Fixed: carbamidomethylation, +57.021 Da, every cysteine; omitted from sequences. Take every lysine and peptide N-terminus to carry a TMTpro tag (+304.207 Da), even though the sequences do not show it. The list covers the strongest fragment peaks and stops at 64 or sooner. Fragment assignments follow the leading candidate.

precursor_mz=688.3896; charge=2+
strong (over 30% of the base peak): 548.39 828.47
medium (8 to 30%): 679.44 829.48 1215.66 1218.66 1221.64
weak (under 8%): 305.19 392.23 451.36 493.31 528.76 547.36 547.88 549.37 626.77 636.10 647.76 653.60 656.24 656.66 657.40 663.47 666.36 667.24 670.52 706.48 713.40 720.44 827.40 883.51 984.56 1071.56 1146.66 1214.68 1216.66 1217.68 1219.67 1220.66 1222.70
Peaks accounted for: [(392.23, "b_1"), (451.36, "y_1"), (493.31, "b_2"), (548.39, "y_2"), (549.37, "y_2 M+1"), (656.24, "b_3"), (679.44, "p-H2O++"), (713.40, "b_4"), (720.44, "y_4"), (828.47, "b_5"), (829.48, "b_5 M+1"), (984.56, "y_6")]
Sequence: STYGDPK (almost certain, 99%)
Mods: only the fixed ones; Chemical formula: C49[13C]14H100N10[15N]4O19; Theoretical neutral mass: 1374.7640 Da; Precursor error: +0.5 ppm; Matched intensity: 74%; Order not fixed by the main ion series: none

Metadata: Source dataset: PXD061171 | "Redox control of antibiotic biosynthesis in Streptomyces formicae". organism=Streptomyces formicae. The sample: material: whole-cell biomass; medium: SFM agar; time: 5 days growth. The protein sample was treated with trypsin for digestion. The measurements used Orbitrap Eclipse as the mass spectrometer and CID for fragmentation. Expect fragment mass errors of up to 0.5 m/z.